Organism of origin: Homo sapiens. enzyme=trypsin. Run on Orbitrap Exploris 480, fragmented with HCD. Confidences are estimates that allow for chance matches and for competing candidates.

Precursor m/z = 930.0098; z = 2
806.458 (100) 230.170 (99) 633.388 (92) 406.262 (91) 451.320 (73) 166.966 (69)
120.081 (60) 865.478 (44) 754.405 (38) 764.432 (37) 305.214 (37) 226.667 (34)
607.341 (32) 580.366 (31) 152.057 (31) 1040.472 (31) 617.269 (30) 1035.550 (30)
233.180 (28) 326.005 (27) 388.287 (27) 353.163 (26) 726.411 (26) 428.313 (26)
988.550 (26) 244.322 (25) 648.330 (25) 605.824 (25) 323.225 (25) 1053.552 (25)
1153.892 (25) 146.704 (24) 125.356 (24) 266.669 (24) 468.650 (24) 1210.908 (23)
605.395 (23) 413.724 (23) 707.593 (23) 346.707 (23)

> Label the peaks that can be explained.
{"intact tag": 305.214, "b1": 406.262, "y1": 451.320, "y2": 580.366, "a3": 605.395, "b3": 633.388, "b4": 764.432, "y4": 806.458, "b5": 865.478, "b7-H2O": 1035.550, "b7": 1053.552}

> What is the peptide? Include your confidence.
(tmtpro)-TLNMTTSPEEK(tmtpro)
Match probability: 0.99

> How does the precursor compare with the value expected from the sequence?
That is an error of +2.5 ppm, since the calculated m/z is 930.0074.

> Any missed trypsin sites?
No.

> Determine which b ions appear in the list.
b1, b3, b4, b5 and b7.